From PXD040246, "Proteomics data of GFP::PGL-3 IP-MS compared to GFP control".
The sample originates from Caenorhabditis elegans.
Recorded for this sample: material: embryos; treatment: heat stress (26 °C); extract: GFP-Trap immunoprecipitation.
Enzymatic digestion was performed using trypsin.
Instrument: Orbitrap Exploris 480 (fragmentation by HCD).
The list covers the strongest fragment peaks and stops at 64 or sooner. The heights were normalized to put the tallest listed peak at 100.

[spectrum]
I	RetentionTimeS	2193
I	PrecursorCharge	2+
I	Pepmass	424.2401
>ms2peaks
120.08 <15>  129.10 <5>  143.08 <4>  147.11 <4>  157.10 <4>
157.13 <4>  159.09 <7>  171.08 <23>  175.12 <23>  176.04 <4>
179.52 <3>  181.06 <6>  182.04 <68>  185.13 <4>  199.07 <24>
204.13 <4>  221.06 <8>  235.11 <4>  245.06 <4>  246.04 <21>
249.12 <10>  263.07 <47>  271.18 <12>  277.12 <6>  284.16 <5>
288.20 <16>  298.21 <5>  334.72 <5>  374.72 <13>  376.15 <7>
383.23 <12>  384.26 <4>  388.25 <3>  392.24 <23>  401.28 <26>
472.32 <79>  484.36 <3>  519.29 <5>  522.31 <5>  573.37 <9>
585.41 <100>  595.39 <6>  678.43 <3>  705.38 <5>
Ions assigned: 175.12 is y1; 288.20 is y2; 401.28 is y3; 472.32 is y4; 585.41 is y5; 263.07 is b2; 376.15 is b3; 271.18 is y2-NH3; 384.26 is y3-NH3; 199.07 is b2-CH4SO; 245.06 is b2-H2O; 392.24 is precursor-CH4SO(2+); 157.13 is int LA-CO; 185.13 is int LA
Leading candidate: DM[Oxidation]LAILR, confident, 99%
PTMs: oxidation on M2
Molecular formula: C36H66N10O11S
Calculated mass: 846.4633 Da
Mass error: +2.7 ppm
Explained intensity: 58%
Protein: RTP1_C1 domain-containing protein (ekl-6, Q22528)